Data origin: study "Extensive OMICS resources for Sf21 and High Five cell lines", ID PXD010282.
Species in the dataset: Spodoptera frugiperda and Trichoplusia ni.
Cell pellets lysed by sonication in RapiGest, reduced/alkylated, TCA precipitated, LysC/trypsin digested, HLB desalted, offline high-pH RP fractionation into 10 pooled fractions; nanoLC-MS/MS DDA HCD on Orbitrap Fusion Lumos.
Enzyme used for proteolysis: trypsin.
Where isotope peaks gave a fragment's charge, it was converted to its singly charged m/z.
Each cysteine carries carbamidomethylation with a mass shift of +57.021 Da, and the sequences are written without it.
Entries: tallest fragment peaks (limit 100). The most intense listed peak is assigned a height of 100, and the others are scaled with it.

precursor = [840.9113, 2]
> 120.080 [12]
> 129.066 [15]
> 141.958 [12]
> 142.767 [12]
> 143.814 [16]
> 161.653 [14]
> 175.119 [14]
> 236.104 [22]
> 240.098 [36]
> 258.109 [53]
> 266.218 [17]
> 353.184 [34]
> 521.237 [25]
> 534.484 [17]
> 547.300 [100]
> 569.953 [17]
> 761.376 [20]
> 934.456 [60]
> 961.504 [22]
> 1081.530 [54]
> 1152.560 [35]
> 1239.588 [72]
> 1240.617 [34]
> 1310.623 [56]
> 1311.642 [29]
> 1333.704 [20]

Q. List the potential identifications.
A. EQLASAFNCLPFQR
Conf.: 99%
Alternatives: -

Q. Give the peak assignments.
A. imm(F) (120.080); y1 (175.119); b2-H2O (240.098); b2 (258.109); b3-H2O (353.184); y4 (547.300); y7 (934.456); y8 (1081.530); y9 (1152.560); y10 (1239.588); y11 (1310.623)

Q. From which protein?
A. non-specific serine/threonine protein kinase (LOC113494260, A0A7E5VJ51, Trichoplusia ni), residues 76 to 89.